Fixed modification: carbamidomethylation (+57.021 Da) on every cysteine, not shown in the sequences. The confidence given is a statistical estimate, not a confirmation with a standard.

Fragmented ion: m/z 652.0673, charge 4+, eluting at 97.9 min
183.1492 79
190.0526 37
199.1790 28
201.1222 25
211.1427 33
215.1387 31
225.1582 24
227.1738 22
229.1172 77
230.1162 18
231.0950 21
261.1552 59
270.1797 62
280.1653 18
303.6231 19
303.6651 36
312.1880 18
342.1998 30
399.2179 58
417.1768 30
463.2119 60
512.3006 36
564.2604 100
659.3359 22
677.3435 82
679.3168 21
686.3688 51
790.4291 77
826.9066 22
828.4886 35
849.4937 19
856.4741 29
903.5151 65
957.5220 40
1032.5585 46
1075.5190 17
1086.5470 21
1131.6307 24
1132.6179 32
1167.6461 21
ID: MGFTELPLTGSTFHDQIAM[Oxidation]LSHR (confidence 60%)
Measured neutral mass: 2604.240 Da
Interpreted peaks:
y4	512.30
y5	659.34
y9	1086.55
b6	679.32
Probably mixed in: GIVELLLTSDNK (2+, m/z 651.37): y2 261.16, b3 270.18, y4 463.21, y5 564.26, y6 677.34, y7 790.43, y8 903.52, y9 1032.56, y10 1131.63

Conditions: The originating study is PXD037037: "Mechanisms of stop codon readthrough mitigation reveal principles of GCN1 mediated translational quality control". Species listed for the study: Caenorhabditis elegans and Homo sapiens. Cleaved with trypsin. Instrument used: Q Exactive HF. Fragmentation used: HCD.